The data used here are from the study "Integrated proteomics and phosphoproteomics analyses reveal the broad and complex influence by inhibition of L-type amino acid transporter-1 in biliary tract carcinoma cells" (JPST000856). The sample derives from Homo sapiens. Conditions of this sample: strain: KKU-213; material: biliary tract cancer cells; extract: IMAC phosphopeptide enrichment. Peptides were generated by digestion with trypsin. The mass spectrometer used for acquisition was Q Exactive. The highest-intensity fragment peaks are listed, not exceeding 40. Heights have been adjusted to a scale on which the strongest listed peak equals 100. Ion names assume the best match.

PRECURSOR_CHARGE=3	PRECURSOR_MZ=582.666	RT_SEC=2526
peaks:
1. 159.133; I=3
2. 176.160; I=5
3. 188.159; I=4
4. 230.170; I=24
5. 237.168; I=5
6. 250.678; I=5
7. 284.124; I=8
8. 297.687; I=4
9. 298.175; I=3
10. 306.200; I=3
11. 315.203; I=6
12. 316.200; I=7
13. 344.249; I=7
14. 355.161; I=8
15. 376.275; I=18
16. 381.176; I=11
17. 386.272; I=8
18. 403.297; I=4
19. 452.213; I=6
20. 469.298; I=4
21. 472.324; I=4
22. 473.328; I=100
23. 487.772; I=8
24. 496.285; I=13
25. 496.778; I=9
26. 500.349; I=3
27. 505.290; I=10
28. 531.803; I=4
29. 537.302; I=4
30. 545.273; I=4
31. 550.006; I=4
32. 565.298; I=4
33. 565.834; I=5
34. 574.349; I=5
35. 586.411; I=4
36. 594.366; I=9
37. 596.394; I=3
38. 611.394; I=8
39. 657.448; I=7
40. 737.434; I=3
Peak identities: y1 +K(+229.16) at 376.275, y2 +P at 473.328, y2++ at 237.168, y3 +I at 586.411, y4 +A at 657.448, b1 +(+229.16)-R at 386.272, b7++ at 545.273, b3-H3PO4 at 611.394, b3-H3PO4++ at 306.200, b7-H3PO4++ at 496.285, b8-H3PO4++ at 531.803, precursor-H3PO4+++ at 550.006, internal PAD at 284.124, internal PADA at 355.161, internal PPAD at 381.176, internal PPADA at 452.213, internal PPADAI at 565.298, cleaved tag at 230.170
Leading candidate: (+229.16)-RRS(+79.97)PPADAIPK(+229.16)
How sure: 99%
PTMs: a TMT 6/10/11-plex tag on the N-terminus, phosphorylation on S3 and a TMT 6/10/11-plex tag on K11
Matched intensity: 67%
Bonds covered: 5 of 10
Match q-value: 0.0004
Order taken from the database: R2-D7